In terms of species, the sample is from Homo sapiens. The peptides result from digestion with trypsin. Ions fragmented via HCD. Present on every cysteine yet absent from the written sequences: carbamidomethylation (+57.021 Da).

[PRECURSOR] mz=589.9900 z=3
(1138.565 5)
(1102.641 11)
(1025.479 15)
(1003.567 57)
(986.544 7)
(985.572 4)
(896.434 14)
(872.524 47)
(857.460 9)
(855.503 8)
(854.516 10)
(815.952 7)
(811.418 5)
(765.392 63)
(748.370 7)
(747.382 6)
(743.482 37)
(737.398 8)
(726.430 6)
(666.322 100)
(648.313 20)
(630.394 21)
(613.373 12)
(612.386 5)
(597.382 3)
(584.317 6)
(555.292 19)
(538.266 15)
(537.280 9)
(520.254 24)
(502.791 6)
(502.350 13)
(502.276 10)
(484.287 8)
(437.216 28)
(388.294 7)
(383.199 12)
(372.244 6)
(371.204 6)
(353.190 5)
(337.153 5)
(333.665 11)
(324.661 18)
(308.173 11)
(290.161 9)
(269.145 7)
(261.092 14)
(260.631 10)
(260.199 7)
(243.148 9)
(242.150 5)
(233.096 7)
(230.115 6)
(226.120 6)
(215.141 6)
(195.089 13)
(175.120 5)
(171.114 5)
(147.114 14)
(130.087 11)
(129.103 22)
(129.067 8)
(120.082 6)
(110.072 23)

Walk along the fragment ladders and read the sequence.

The 3+ precursor ion, m/z 589.9900, has neutral mass 1766.948 Da.

From a start of water plus a proton (19.018), the y ions read from the C-terminal end:
y1 147.114: +128.096 = K
y2 260.199: +113.085 = L/I
y3 388.294: +128.095 = K
y5 630.394: +242.100 = possibly N + Q (order not shown)
y6 743.482: +113.088 = L/I
y7 872.524: +129.042 = E
y8 1003.567: +131.043 = M
y9 1102.641: +99.074 = V
The gap from the last y ion to the whole peptide (MH+) is 665.31, which corresponds to a gap, left open

b fragments, read from the N-terminus, starting with one proton (1.007):
b2 195.089: +194.082 = possibly G + H (order not shown)
b3 308.173: +113.084 = L/I
b4 437.216: +129.043 = E
b5 538.266: +101.050 = T
b6 666.322: +128.056 = Q
b7 765.392: +99.070 = V
b8 896.434: +131.042 = M
b9 1025.479: +129.045 = E
b10 1138.565: +113.086 = L/I

That gives {194.082}LETQVMEL{242.100}KLK; these steps do not settle the rest. L is written for L/I.

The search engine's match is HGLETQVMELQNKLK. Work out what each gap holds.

Gap 194.082 -> HG (194.080)
Gap 242.100 -> QN (242.102)
The peptide's calculated mass is 1766.935 Da.

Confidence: very strong, 99%
Peak identities: y1 = 147.114 | y2 = 260.199 | y3 = 388.294 | y5 = 630.394 | y6 = 743.482 | y6(2+) = 372.244 | y7 = 872.524 | y8 = 1003.567 | y9 = 1102.641 | y14(2+) = 815.952 | b2 = 195.089 | b3 = 308.173 | b4 = 437.216 | b5 = 538.266 | b6 = 666.322 | b6(2+) = 333.665 | b7 = 765.392 | b7(2+) = 383.199 | b8 = 896.434 | b9 = 1025.479 | b10 = 1138.565 | b14(2+) = 811.418 | y1-H2O = 129.103 | y1-NH3 = 130.087 | y5-NH3 = 613.373 | y7-H2O = 854.516 | y7-NH3 = 855.503 | y8-NH3 = 986.544 | b3-H2O = 290.161 | b5-H2O = 520.254 | b5-H2O(2+) = 260.631 | b6-H2O = 648.313 | b6-H2O(2+) = 324.661 | b7-H2O = 747.382 | b7-NH3 = 748.370 | a7 = 737.398 | precursor-NH3(3+) = 584.317 | int GL = 171.114 | int TQ = 230.115 | int ME-CO = 233.096 | int LQ = 242.150 | int NK = 243.148 | int ME = 261.092 | int QNK = 371.204 | int LQNK = 484.287 | H immonium = 110.072